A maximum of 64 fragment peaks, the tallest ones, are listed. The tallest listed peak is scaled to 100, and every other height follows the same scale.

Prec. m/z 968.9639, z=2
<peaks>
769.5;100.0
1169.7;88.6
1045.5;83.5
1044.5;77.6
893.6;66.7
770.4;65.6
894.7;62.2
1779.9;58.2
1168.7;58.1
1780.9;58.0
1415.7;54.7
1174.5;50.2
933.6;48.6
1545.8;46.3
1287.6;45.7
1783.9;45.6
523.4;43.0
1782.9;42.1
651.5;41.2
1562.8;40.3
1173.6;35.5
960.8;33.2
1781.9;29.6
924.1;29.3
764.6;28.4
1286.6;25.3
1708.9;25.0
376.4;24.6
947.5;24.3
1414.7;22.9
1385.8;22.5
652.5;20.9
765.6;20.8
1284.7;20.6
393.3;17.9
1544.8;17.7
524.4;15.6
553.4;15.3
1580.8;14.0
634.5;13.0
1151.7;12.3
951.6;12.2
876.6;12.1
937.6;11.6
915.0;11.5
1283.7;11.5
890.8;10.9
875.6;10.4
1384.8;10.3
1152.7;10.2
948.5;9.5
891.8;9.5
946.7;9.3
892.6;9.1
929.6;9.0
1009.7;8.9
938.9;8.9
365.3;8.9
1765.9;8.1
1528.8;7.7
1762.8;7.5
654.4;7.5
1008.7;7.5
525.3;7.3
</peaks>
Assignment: [TMT6plex]-YC[Carbamidomethyl]TDC[Carbamidomethyl]DEIQFK[TMT6plex] 99%
Modified residues: a TMT 6/10/11-plex tag on the N-terminus, carbamidomethylation on C2, carbamidomethylation on C5 and a TMT 6/10/11-plex tag on K11
Molecular formula: C78[13C]8H131N17[15N]2O27S2
Calculated mass: 1935.9112 Da
Matched intensity: 39%
Cleavages seen: 10 of 10
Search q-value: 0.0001
Taxon: Homo sapiens
Observed mass: 1935.913 Da
Peak annotations:
| m/z | ion |
|---|---|
| 365.3 | a1+ |
| 376.4 | y1+ |
| 393.3 | b1+ |
| 523.4 | y2+ |
| 524.4 | y2+ M+1 |
| 553.4 | b2+ |
| 634.5 | y3-NH3+ |
| 651.5 | y3+ |
| 652.5 | y3+ M+1 |
| 654.4 | b3+ |
| 764.6 | y4+ |
| 769.5 | b4+ |
| 875.6 | y5-H2O+ |
| 876.6 | y5-NH3+ |
| 893.6 | y5+ |
| 929.6 | b5+ |
| 1008.7 | y6+ |
| 1044.5 | b6+ |
| 1151.7 | y7-NH3+ |
| 1152.7 | y7-NH3+ M+1 |
| 1168.7 | y7+ |
| 1173.6 | b7+ |
| 1283.7 | y8+ |
| 1286.6 | b8+ |
| 1384.8 | y9+ |
| 1414.7 | b9+ |
| 1544.8 | y10+ |

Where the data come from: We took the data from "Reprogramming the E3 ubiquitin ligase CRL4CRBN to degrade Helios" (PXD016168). organism=Homo sapiens. Recorded for this sample: run type: fraction series; strain: Jurkat; material: cells; health: T-cell acute lymphoblastic leukemia cell line; time: 4 hours; tmt channels: vehicle (DMSO) x3, ALV1 1 µM, ALV2 1 µM; fraction: 17. Protease used: trypsin. Instrument: Orbitrap Fusion Lumos; fragmentation: CID. Expect fragment mass errors of up to 0.5 m/z.